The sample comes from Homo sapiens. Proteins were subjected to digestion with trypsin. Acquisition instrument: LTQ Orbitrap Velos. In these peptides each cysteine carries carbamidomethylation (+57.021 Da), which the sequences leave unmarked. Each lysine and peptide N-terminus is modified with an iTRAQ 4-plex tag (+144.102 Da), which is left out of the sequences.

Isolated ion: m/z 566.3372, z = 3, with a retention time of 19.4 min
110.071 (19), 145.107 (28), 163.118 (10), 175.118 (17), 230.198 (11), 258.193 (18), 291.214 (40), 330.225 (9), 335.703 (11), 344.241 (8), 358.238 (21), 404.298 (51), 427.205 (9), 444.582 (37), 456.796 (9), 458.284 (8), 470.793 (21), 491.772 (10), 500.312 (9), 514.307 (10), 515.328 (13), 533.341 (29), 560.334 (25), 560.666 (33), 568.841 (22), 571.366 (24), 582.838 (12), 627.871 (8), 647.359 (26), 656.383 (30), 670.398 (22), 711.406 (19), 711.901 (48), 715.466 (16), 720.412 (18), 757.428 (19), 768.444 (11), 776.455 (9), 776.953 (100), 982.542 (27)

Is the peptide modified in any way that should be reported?
The answer is no.

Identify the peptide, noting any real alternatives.
LQGKPQSHELK
Probability correct: 0.99

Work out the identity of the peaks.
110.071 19 Imm-H
145.107 28 whole tag
163.118 10 ?
175.118 17 ?
230.198 11 a1
258.193 18 b1
291.214 40 y1
330.225 9 internal-GK
335.703 11 y4++
344.241 8 ?
358.238 21 b4++
404.298 51 y2
427.205 9 ?
444.582 37 ?
456.796 9 ?
458.284 8 internal-QGK
470.793 21 b6++
491.772 10 y7++
500.312 9 ?
514.307 10 b7++
515.328 13 y3-H2O
533.341 29 y3
560.334 25 precursor-H2O+++
560.666 33 precursor-NH3+++
568.841 22 ?
571.366 24 ?
582.838 12 b8++
627.871 8 y8++
647.359 26 b9++
656.383 30 y9++
670.398 22 y4
711.406 19 y10-H2O++
711.901 48 y10-NH3++
715.466 16 b4
720.412 18 y10++
757.428 19 y5
768.444 11 ?
776.455 9 ?
776.953 100 ?
982.542 27 y7

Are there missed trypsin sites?
None.

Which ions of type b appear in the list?
b1, b4, b6, b7, b8 and b9.

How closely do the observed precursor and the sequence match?
From the calculated m/z, 566.3405, an error of -5.9 ppm follows.

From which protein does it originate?
NudC domain-containing protein 3 (NUDCD3, Q8IVD9), residues 316 to 326.